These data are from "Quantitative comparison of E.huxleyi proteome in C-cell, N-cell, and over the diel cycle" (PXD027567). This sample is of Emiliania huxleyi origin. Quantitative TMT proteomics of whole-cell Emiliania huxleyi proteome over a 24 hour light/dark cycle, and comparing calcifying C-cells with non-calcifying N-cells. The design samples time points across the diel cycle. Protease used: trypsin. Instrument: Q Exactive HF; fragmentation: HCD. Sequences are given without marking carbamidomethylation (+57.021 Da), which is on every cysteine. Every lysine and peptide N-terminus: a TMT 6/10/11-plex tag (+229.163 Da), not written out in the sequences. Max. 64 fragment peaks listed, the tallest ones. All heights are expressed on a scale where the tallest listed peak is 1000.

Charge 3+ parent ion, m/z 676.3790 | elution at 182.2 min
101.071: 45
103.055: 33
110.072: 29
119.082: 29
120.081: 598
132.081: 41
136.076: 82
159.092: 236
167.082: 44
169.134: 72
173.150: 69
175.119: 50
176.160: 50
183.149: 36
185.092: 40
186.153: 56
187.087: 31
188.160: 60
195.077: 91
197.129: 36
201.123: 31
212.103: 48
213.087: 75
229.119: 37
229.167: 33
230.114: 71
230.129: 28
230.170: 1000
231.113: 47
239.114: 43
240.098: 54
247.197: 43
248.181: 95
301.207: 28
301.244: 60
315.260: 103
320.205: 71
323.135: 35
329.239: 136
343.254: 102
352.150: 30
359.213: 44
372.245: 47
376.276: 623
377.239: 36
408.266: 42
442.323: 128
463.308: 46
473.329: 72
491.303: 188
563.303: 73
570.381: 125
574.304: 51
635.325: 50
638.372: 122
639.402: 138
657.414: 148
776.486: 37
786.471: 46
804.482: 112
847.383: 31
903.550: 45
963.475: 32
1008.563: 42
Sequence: VIQSFVETQQFDK (very high, 99%)
Theoretical neutral mass: 2026.1141 Da; Share of listed intensity explained: 61%; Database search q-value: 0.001; Measured neutral mass: 2026.115 Da; Order not shown by the fragments: E7-Q10
Matched peaks: Imm-Q at 101.071, Imm-F at 120.081, internal-VE-CO at 201.123, internal-TQ-H2O at 212.103, internal-VE at 229.119, internal-TQ at 230.114, whole tag at 230.170, a1 at 301.244, b1 at 329.239, y1 at 376.276, b2 at 442.323, y2 at 491.303, b3 at 570.381, y3 at 638.372, b4-H2O at 639.402, b4 at 657.414, a5 at 776.486, b5-H2O at 786.471, b5 at 804.482, b6 at 903.550